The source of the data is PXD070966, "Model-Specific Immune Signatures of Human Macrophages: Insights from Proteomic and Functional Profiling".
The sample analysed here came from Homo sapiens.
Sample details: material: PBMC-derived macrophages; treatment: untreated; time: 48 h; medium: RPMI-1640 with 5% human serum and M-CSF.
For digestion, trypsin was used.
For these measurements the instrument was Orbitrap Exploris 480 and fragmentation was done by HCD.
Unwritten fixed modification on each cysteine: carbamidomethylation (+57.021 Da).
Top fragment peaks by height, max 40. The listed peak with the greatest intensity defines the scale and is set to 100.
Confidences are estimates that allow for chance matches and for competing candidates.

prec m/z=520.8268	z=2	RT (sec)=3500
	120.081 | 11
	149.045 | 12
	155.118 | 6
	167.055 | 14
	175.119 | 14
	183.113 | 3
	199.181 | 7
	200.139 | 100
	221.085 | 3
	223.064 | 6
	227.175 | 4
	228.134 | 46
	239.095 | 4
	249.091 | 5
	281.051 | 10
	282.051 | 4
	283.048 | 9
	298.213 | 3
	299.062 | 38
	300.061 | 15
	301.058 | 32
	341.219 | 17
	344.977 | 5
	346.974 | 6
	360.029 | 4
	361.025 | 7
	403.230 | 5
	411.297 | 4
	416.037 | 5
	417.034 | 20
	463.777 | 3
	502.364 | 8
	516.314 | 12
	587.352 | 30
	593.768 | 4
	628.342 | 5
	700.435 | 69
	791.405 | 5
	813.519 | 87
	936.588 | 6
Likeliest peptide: NIIIALIDR
Confidence: confident, 99%
Modified residues: none; Precursor mass error: +0.1 ppm; Share of listed intensity explained: 61%; Bonds covered: 6 of 8; Residues whose order the peaks leave open: N1-I2, I7-D8
Ions assigned:
* 200.139 = a2
* 813.519 = y7
* 700.435 = y6
* 228.134 = b2
* 587.352 = y5
* 341.219 = b3
* 175.119 = y1
* 516.314 = y4
* 199.181 = II-28 internal
* 403.230 = y3
* 227.175 = II internal
* 411.297 = IIIA internal
* 298.213 = IIA internal